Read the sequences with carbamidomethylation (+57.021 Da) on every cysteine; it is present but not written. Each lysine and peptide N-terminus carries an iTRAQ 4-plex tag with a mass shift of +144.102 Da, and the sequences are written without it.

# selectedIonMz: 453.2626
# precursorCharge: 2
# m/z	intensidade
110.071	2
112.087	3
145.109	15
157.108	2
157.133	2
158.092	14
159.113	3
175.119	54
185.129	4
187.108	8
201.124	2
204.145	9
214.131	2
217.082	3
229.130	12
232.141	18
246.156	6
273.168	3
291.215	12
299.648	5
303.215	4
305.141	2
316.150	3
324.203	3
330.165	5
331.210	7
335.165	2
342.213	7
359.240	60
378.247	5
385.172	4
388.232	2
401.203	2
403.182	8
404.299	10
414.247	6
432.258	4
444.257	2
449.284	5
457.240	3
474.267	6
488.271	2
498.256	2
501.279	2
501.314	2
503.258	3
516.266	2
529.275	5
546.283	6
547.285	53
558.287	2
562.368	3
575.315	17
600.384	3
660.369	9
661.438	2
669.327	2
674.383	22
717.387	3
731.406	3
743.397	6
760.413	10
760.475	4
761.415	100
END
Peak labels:
  175.12 y1 +R
  246.16 y2 +A
  359.24 y3 +L
  474.27 y4 +D
  575.32 y5 +T
  674.38 y6 +V
  232.14 b1 +S
  331.21 b2 +V
  432.26 b3 +T
  547.29 b4 +D
  660.37 b5 +L
  731.41 b6 +A
  157.11 y1-H2O
  158.09 y1-NH3
  229.13 y2-NH3
  342.21 y3-NH3
  457.24 y4-NH3
  558.29 y5-NH3
  414.25 b3-H2O
  529.28 b4-H2O
  204.15 a1
  303.22 a2
  444.26 precursor-H2O^2
  157.13 int(LA-CO)
  185.13 int(LA)
  201.12 int(VT)
  217.08 int(TD)
  316.15 int(VTD)
  330.17 int(TDL)
  401.20 int(TDLA)
  112.09 immonium R-NH3
  145.11 cleaved tag
Suggested sequence: SVTDLAR [near certain]
Modifications: only the fixed ones | Precursor mass error: +0.7 ppm | Cleavages seen: 6 of 6 | Taxon: Mus musculus | Neutral mass: 904.511 Da | Termini: one end was not made by the enzyme

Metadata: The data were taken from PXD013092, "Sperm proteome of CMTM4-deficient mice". Organism(s): Mus musculus. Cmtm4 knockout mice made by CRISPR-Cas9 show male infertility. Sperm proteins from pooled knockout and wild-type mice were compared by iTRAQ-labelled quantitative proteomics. The sample: material: sperm; itraq mix: Cmtm4 knockout and wild type. The sample was digested using trypsin. Note that the instrument was Q Exactive.